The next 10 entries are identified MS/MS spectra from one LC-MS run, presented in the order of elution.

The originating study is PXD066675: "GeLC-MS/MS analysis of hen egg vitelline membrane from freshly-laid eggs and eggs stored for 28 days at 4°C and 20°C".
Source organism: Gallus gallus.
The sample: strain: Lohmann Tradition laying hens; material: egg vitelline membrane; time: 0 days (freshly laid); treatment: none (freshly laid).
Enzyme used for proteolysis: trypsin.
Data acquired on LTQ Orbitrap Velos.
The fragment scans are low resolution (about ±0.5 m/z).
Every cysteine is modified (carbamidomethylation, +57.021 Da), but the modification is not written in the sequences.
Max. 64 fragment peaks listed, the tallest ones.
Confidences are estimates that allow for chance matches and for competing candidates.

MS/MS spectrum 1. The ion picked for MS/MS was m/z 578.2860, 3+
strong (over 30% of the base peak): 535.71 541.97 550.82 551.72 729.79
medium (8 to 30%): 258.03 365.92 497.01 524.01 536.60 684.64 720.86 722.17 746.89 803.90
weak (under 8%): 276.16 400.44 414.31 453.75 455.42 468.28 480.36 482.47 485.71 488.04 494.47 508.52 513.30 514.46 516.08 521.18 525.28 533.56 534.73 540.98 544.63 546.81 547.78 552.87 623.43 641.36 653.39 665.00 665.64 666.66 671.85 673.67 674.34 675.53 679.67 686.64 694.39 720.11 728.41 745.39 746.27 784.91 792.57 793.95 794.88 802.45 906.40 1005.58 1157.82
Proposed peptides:
* ENRIQWCAVGKDEK | very high, 99%
Modified residues: only the fixed ones
Explained intensity: 36%
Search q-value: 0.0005
Interpreted peaks: y2 276.16, y6 675.53, y8 906.40, y8(2+) 453.75, y9(2+) 546.81, y13(2+) 802.45, y13(3+) 535.71, b3 400.44, b4 513.30, b5 641.36, b7(2+) 494.47, b9 1157.82, b12(2+) 729.79, y2-H2O 258.03, b5-H2O 623.43, b13-H2O(3+) or b13-NH3(3+) 524.01

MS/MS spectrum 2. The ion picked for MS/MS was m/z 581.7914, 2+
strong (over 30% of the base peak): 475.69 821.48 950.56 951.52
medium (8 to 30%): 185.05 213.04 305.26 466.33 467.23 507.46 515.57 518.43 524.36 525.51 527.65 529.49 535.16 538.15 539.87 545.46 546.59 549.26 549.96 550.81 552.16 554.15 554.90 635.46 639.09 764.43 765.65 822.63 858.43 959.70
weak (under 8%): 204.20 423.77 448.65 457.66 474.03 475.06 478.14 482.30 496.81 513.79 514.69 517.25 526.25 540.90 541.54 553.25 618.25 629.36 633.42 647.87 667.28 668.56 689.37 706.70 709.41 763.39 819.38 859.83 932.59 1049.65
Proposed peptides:
* IVEGECGLTGK | very high, 99%
Modified residues: only the fixed ones
Explained intensity: 38%
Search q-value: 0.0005
From protein: Polymeric immunoglobulin receptor (PIGR, A0A8V1ACV0)
Interpreted peaks: y2 204.20, y3 305.26, y6 635.46, y7 764.43, y8 821.48, y9 950.56, y9(2+) 475.69, y10 1049.65, b8 858.43, y9-H2O 932.59, y8 13C 822.63, y9 13C 951.52

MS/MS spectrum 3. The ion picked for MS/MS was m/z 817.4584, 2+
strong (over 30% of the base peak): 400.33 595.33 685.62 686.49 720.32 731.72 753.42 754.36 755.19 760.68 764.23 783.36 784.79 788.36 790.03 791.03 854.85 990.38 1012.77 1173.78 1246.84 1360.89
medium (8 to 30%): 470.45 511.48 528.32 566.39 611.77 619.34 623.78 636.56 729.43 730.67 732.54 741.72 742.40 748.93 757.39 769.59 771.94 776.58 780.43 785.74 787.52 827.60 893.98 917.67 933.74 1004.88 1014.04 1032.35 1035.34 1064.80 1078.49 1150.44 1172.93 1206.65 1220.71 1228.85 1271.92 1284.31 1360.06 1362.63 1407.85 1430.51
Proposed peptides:
* KSFVCSAAPGGALLKK | very high, 99%
Modified residues: only the fixed ones
Explained intensity: 21%
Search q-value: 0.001
Interpreted peaks: y7 686.49, y8 783.36, y9 854.85, y11 1012.77, y12 1172.93, y13 1271.92, y13(2+) 636.56, y15(2+) 753.42, b7 780.43, b13 1246.84, b13-H2O 1228.85

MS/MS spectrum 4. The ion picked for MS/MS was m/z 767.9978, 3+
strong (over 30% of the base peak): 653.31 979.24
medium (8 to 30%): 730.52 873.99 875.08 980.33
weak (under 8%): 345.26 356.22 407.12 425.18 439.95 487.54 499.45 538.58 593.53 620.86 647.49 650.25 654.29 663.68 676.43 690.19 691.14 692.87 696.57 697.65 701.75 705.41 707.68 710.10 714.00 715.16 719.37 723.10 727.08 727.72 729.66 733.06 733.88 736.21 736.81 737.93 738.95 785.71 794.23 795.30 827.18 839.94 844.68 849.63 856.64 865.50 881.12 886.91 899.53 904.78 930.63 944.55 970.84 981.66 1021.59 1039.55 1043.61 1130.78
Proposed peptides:
* ESEPICQCLSGYQGEKCEK | very high, 99%
Modified residues: only the fixed ones
Explained intensity: 43%
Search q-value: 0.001
Interpreted peaks: y14(2+) 873.99, y15(2+) 930.63, y16(2+) 979.24, y16(3+) 653.31, y17(2+) 1043.61, b4-H2O 425.18

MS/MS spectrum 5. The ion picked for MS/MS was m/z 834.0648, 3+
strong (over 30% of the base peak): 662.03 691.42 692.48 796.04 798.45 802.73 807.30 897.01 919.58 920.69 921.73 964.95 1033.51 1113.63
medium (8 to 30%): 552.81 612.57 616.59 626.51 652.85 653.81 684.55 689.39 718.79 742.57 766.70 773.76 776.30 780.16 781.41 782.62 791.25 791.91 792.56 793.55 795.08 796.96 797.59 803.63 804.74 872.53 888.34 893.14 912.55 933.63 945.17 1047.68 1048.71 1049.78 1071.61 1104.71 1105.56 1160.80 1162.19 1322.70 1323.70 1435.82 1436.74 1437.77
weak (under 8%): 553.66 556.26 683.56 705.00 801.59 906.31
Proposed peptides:
* QFCHSGYANGFALKVEPSQFGR | high, 90%
Modified residues: only the fixed ones
Explained intensity: 46%
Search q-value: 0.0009
From protein: Vitelline membrane outer layer protein 1 (VMO1, P41366)
Interpreted peaks: y6 691.42, y8 919.58, y9 1047.68, y10 1160.80, y11(2+) 616.59, y13 1435.82, y18(2+) 964.95, y19(2+) 1033.51, y20(3+) 742.57, b21(3+) 776.30, b4-NH3 556.26, b10-NH3 1105.56, b11-H2O(2+) 626.51, b12-H2O(2+) 662.03, b14-H2O(2+) 782.62, b17-H2O(2+) 945.17, y19(3+) or a6 689.39, y13(2+) or b13-H2O(2+) 718.79, y6 13C 692.48, y8 13C 920.69, y9 13C 1048.71

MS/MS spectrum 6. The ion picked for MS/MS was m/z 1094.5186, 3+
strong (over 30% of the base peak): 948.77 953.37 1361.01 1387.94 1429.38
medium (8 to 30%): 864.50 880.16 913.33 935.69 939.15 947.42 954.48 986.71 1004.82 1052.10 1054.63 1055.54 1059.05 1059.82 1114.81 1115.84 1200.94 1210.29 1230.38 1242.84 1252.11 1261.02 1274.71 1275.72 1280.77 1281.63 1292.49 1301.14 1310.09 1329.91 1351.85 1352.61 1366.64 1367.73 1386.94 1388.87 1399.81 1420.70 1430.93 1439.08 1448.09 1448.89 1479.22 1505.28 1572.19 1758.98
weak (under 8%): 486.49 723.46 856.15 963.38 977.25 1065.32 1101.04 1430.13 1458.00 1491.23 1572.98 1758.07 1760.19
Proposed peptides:
* YYVHCTTEGYIHGENAGSCFATVLYLKK | high, 90%
Modified residues: only the fixed ones
Explained intensity: 25%
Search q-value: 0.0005
Interpreted peaks: y7 864.50, y8 935.69, y10 1242.84, y11 1329.91, y12 1386.94, y13 1458.00, y16 1758.07, y18(2+) 1004.82, y20(2+) 1114.81, b5 723.46, b8 1054.63, b10 1274.71, b11 1387.94, b14(2+) 856.15, b15(2+) 913.33, b17(2+) 977.25, b25(2+) 1448.09, b10 13C 1275.72, b11 13C 1388.87, y16 13C 1758.98

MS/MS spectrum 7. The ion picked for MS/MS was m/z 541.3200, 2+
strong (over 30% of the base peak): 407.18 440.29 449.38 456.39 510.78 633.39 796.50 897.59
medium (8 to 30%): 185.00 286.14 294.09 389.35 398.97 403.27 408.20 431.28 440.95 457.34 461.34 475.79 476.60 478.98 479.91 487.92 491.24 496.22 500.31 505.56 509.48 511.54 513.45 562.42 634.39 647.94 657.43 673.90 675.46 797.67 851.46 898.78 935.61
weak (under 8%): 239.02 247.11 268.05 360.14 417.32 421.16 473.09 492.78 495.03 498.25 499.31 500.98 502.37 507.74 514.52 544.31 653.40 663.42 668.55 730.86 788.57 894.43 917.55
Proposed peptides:
* LATYLILM(ox)K | very high, 99%
Modified residues: oxidation on M8
Explained intensity: 42%
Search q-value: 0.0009
From protein: Apolipoprotein B (APOB, A0A8V0XV56)
Interpreted peaks: y2 294.09, y3 407.18, y5 633.39, y6 796.50, y6(2+) 398.97, y7 897.59, b2 185.00, b3 286.14, b5 562.42, b6 675.46, b7 788.57, b8 935.61, y3-H2O 389.35, y4-H2O 502.37, b4-H2O 431.28, b5-H2O 544.31, b6-H2O 657.43, b8-H2O 917.55, b4 or y7(2+) 449.38, y3 13C 408.20, y5 13C 634.39, y6 13C 797.67, y7 13C 898.78

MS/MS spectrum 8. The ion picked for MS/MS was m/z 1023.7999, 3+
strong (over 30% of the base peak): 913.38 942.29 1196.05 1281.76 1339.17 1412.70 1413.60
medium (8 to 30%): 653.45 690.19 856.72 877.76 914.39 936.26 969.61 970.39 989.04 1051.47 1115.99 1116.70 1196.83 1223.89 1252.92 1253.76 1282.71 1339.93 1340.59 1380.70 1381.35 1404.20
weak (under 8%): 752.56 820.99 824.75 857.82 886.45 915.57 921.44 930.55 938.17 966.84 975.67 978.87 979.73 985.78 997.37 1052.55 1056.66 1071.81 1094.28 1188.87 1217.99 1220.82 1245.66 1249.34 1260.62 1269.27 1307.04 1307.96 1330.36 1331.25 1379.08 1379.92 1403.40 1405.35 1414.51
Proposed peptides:
* FVFDGNCEYILAM(ox)DGCNVNRPLSSFK | high, 90%
Modified residues: oxidation on M13
Explained intensity: 20%
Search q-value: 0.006
Interpreted peaks: y12(2+) 690.19, y14(2+) 820.99, y15(2+) 856.72, y16(2+) 913.38, y17(2+) 969.61, y18(2+) 1051.47, y19(2+) 1115.99, y20(2+) 1196.05, y21(2+) 1252.92, y8-H2O 930.55, b11-H2O 1340.59

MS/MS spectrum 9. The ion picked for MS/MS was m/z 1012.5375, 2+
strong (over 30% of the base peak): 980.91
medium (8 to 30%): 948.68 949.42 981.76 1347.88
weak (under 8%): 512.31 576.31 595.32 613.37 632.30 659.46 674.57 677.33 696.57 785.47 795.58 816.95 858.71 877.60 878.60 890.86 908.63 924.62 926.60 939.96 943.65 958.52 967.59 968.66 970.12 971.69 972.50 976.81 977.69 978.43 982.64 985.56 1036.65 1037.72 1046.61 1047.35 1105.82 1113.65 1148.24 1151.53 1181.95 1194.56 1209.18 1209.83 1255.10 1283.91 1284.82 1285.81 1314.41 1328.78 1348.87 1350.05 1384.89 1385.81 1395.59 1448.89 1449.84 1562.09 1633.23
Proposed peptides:
* M(ox)PFALTPVDKLVQFM(ox)VR | high, 90%
Modified residues: oxidation on M1 and oxidation on M15
Explained intensity: 13%
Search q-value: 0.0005
Interpreted peaks: y8 1036.65, y11 1347.88, y12 1448.89, b6 677.33, b12 1328.78, y8 13C 1037.72, y11 13C 1348.87, y12 13C 1449.84

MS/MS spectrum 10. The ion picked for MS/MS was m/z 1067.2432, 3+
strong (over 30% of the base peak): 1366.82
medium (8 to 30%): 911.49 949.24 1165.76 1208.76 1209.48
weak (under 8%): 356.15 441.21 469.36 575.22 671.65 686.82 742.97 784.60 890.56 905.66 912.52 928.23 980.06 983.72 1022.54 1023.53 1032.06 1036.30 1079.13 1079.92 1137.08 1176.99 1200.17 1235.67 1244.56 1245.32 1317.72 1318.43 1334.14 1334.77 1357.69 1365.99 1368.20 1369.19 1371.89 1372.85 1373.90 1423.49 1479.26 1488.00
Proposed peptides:
* ILELPYASGDLSMLVLLPDEVSGLERIEK | high, 90%
Modified residues: none
Explained intensity: 15%
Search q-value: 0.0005
Interpreted peaks: y12 1371.89, y24(2+) 1317.72, y25(3+) 911.49, y26(3+) 949.24, y12 13C 1372.85